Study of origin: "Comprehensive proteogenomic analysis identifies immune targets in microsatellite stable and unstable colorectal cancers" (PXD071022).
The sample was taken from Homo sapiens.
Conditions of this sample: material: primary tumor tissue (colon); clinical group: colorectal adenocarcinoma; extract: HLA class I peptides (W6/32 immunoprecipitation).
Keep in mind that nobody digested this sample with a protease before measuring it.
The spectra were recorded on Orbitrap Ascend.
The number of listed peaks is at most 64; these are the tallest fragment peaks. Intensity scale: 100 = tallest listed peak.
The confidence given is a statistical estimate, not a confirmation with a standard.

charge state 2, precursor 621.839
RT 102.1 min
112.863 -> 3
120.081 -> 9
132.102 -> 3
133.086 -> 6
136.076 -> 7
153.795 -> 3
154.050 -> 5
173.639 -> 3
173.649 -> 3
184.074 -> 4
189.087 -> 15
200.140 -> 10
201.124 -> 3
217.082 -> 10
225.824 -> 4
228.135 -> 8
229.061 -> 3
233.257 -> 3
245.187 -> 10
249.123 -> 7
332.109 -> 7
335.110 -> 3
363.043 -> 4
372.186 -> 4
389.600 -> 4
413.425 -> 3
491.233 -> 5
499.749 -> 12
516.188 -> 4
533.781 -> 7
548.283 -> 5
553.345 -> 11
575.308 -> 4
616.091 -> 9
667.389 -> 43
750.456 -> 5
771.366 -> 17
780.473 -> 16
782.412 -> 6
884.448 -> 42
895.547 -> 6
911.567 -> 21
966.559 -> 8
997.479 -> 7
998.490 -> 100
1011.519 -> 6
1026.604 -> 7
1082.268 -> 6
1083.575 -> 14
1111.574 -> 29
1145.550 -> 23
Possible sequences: {"SEDPRSVINLL": 0.99}
Mods: none; Elemental formula: C53H91N15O19; Theoretical neutral mass: 1241.6616 Da; Intensity explained: 65%; Backbone bonds with an ion: 6 of 10; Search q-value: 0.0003; Measured neutral mass: 1241.663 Da; Order not shown by the fragments: S1-E2, P4-V7
Assignments: y1 (132.102), a2 (189.087), int IN-CO (200.140), b2 (217.082), int IN (228.135), y2 (245.187), b3 (332.109), b9-NH3++ (491.233), b9++ (499.749), int PRSVI (553.345), int PRSVIN (667.389), b7 (771.366), b8 (884.448), y8 (911.567), b9 (998.490), y9 (1026.604), a10 (1083.575), b10 (1111.574)